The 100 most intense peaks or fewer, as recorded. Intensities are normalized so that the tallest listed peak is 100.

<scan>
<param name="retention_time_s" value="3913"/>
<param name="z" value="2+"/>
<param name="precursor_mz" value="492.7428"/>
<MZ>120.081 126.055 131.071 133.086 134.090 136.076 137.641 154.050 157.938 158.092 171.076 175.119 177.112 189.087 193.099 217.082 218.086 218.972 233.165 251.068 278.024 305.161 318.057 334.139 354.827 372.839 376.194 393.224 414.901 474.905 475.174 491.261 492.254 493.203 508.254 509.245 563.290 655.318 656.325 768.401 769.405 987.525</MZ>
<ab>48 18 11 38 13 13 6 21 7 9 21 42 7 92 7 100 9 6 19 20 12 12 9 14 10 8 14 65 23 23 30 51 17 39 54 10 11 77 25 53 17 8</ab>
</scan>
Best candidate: SELFDAFR
ID confidence: 0.99
Lower-ranked matches: n/a
Mods: none | Calculated monoisotopic mass: 983.4712 Da | Share of listed intensity explained: 58% | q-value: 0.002 | Protein match: ribonuclease Z (PTSG_02406, F2U241) | Protein's organism: Salpingoeca rosetta | Measured neutral mass: 983.471 Da
Fragment annotation: imm. F at 120.081, y1-NH3 at 158.092, y1 at 175.119, a2 at 189.087, b2 at 217.082, b2 isotope at 218.086, y2-NH3 at 305.161, int FDA at 334.139, y3-NH3 at 376.194, y3 at 393.224, y4 at 508.254, y5 at 655.318, y5 isotope at 656.325, y6 at 768.401, y6 isotope at 769.405

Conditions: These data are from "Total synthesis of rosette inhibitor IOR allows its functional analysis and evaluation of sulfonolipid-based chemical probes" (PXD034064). Photoaffinity probe (7.5 µM) labelling with UV crosslinking, then click chemistry to biotin-TAMRA. Streptavidin enrichment with on-bead trypsin/Lys-C digestion, or in-gel digestion. Nano-LC on a 50 cm C18 column, DDA on Q Exactive Plus/HF. Enzymatic digestion was performed using trypsin.